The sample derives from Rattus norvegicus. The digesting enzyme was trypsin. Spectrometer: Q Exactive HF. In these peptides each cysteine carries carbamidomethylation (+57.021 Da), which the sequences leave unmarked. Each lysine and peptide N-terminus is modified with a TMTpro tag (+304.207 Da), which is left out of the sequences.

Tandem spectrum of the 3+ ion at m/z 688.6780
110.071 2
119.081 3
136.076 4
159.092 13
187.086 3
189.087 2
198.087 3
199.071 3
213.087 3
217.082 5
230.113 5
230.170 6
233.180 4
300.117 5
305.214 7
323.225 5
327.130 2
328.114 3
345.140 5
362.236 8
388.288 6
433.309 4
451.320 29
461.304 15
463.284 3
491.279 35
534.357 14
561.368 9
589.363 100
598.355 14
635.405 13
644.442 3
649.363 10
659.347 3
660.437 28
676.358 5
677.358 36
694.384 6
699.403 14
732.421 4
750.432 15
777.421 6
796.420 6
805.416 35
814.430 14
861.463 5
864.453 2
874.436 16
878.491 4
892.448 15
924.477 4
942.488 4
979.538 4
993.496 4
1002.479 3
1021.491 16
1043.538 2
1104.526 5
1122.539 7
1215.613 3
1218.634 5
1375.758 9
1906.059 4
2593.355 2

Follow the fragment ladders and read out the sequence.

Precursor m/z 688.6780 at 3+ works out to 2063.012 Da neutral mass.

y series, read from the C-terminus, starting from water plus a proton (19.018):
y1 451.320: +432.302 = K(+304.21)
y2 598.355: +147.035 = M(+15.99)
y3 699.403: +101.048 = T
y4 814.430: +115.027 = D
y5 942.488: +128.058 = Q
y6 1043.538: +101.050 = T
Interval from the last y ion to the full peptide (MH+): 1020.48 = an unassigned stretch

For the b series, read from the N-terminus and start from a proton (1.007):
b1 362.236: +361.229 = G with the terminal +304.21
b2 491.279: +129.043 = E
b3 677.358: +186.079 = W
b4 805.416: +128.058 = Q
b5 892.448: +87.032 = S
b6 1021.491: +129.043 = E
b7 1122.539: +101.048 = T

Sequence matched: GEWQSETQDTM(ox)K (theoretical mass 2063.013 Da).

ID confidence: high, 99%
Explained peaks: 159.09 is imm W, 189.09 is internal SE-CO, 199.07 is internal SE-H2O, 217.08 is internal SE, 230.11 is internal TQ, 305.21 is tag ion, 327.13 is internal QSE-H2O, 345.14 is internal QSE, 362.24 is b1, 433.31 is y1-H2O, 451.32 is y1, 463.28 is a2, 491.28 is b2, 534.36 is y2-CH4SO, 598.36 is y2, 635.41 is y3-CH4SO, 649.36 is a3, 659.35 is b3-H2O, 677.36 is b3, 699.40 is y3, 750.43 is y4-CH4SO, 777.42 is a4, 796.42 is y4-H2O, 805.42 is b4, 814.43 is y4, 864.45 is a5, 874.44 is b5-H2O, 878.49 is y5-CH4SO, 892.45 is b5, 924.48 is y5-H2O, 942.49 is y5, 979.54 is y6-CH4SO, 993.50 is a6, 1021.49 is b6, 1043.54 is y6, 1104.53 is b7-H2O, 1122.54 is b7